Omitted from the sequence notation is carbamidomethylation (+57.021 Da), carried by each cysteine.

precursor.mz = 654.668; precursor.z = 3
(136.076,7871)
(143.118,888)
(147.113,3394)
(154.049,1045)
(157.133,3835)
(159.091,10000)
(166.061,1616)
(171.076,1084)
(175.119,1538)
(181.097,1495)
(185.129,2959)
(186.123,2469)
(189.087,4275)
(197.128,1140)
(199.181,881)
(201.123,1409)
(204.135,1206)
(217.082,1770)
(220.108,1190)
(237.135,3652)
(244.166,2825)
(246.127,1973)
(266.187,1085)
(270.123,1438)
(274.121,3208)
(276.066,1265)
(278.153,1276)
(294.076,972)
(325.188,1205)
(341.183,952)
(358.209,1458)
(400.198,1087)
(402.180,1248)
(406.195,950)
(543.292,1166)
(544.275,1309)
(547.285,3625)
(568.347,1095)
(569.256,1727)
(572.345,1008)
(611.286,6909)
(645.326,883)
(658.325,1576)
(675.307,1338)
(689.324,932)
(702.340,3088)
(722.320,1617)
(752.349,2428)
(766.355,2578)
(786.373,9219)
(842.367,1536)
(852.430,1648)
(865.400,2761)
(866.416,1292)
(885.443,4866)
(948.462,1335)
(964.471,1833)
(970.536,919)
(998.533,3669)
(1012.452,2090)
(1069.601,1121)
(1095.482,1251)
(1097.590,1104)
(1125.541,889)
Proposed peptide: RTDGLQDVIVYGTADNPK, 0.99
PTMs: none
Calculated mass: 1960.9854 Da
From protein: RRM domain-containing protein (RRG08_046614, A0AAE1E2F1)
Protein positions: 259-276
Protein's organism: Elysia crispata
Observed mass: 1960.982 Da
Labelled peaks:
(136.076,7871) <Y immonium>
(143.118,888) <?>
(147.113,3394) <y1>
(154.049,1045) <?>
(157.133,3835) <?>
(159.091,10000) <?>
(166.061,1616) <?>
(171.076,1084) <?>
(175.119,1538) <?>
(181.097,1495) <?>
(185.129,2959) <?>
(186.123,2469) <?>
(189.087,4275) <?>
(197.128,1140) <?>
(199.181,881) <?>
(201.123,1409) <?>
(204.135,1206) <?>
(217.082,1770) <?>
(220.108,1190) <?>
(237.135,3652) <?>
(244.166,2825) <y2>
(246.127,1973) <?>
(266.187,1085) <?>
(270.123,1438) <?>
(274.121,3208) <?>
(276.066,1265) <?>
(278.153,1276) <?>
(294.076,972) <?>
(325.188,1205) <?>
(341.183,952) <y3-NH3>
(358.209,1458) <y3>
(400.198,1087) <?>
(402.180,1248) <?>
(406.195,950) <?>
(543.292,1166) <b5>
(544.275,1309) <y5>
(547.285,3625) <?>
(568.347,1095) <?>
(569.256,1727) <?>
(572.345,1008) <?>
(611.286,6909) <?>
(645.326,883) <y6>
(658.325,1576) <?>
(675.307,1338) <?>
(689.324,932) <?>
(702.340,3088) <y7>
(722.320,1617) <?>
(752.349,2428) <?>
(766.355,2578) <?>
(786.373,9219) <b7>
(842.367,1536) <?>
(852.430,1648) <?>
(865.400,2761) <y8>
(866.416,1292) <?>
(885.443,4866) <b8>
(948.462,1335) <?>
(964.471,1833) <y9>
(970.536,919) <a9>
(998.533,3669) <b9>
(1012.452,2090) <?>
(1069.601,1121) <a10>
(1095.482,1251) <?>
(1097.590,1104) <b10>
(1125.541,889) <?>

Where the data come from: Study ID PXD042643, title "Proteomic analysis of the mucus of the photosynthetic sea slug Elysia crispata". Species sampled: Elysia crispata. Sample conditions: material: mucus; time: adult. The peptides come from proteins digested with trypsin. Mass spectrometer Q Exactive, fragmentation HCD.